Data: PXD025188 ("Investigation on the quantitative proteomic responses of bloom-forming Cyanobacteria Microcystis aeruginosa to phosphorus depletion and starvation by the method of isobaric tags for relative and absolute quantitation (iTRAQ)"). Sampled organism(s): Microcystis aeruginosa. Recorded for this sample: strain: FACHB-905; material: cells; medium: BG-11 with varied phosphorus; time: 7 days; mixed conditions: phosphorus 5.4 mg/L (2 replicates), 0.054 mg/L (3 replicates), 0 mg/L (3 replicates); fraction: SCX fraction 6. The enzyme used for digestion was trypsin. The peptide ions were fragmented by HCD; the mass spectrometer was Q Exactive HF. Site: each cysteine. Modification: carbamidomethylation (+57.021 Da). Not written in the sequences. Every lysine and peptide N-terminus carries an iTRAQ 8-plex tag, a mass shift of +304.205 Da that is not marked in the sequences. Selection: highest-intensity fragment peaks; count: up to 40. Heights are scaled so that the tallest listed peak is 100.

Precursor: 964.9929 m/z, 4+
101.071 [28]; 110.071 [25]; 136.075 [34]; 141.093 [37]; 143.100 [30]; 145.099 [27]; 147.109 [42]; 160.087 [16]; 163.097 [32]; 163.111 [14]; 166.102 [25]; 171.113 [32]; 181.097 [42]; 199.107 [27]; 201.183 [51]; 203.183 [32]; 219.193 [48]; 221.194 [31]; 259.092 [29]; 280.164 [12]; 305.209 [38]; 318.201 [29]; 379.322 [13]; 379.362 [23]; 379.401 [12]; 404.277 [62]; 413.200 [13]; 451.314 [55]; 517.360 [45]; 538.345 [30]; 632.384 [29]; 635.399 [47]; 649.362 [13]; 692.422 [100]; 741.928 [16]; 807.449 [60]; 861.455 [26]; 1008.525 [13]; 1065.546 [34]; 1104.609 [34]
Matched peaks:
y(1)	451.314
y(2)	538.345
y(3)	635.399
y(3) 2+	318.201
y(4)	692.422
y(5)	807.449
y(8)	1104.609
b(1)	404.277
b(2)	517.360
b(3)	632.384
b(5)	861.455
b(6)	1008.525
b(7)	1065.546
internal GL	171.113
internal PT-H2O	181.097
internal PT	199.107
internal PTVD	413.200
imm. Q	101.071
imm. H	110.071
whole tag	305.209
Peptide candidates:
* VIN[+0.9840]DNFGLAEGLM[+15.9949]TTVHSMTATQPTVDGPSK (45%)
* VIN[+0.9840]DNFGLAEGLMTTVHSM[+15.9949]TATQPTVDGPSK (40%)
* something unlisted (15%)
Protein match: Glyceraldehyde-3-phosphate dehydrogenase (MAE_34890, B0JMM6)
Protein's organism: Microcystis aeruginosa